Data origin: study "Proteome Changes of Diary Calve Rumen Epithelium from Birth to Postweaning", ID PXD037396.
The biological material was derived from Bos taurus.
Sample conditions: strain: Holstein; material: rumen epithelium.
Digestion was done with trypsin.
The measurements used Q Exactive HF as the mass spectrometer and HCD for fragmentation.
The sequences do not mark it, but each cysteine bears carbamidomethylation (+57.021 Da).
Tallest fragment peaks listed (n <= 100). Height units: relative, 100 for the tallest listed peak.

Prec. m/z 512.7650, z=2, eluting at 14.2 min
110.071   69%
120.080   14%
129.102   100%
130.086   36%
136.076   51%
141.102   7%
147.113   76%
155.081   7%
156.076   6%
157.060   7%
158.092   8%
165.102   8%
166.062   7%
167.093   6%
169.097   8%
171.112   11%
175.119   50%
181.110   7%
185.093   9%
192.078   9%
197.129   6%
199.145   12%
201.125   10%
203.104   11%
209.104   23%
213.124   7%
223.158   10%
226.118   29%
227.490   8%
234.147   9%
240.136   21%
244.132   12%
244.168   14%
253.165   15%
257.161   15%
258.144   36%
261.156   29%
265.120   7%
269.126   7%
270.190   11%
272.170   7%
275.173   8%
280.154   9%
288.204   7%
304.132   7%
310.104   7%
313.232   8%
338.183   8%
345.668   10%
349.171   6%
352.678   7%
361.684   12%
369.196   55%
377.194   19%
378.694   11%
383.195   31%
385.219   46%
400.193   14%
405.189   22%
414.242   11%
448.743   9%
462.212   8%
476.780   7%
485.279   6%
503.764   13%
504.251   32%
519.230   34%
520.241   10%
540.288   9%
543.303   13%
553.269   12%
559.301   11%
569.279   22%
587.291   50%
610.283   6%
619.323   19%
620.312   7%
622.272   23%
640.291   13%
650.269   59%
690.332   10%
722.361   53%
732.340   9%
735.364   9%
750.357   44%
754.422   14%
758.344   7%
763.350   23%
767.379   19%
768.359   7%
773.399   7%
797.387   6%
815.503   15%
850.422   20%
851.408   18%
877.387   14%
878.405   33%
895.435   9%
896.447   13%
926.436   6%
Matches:
1. KNYLNMNK (prob. 95%)
Matched intensity: 22%; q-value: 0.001; Neutral mass: 1023.515 Da; Stretches of unproven order: K1-Y3, L4-M6
Interpreted peaks: {"129.102": "y1-H2O", "130.086": "y1-NH3", "136.076": "immonium Y", "147.113": "y1", "226.118": "b2-NH3", "244.132": "y2-NH3", "261.156": "y2", "503.764": "precursor-H2O 2+", "504.251": "precursor-NH3 2+", "619.323": "y5"}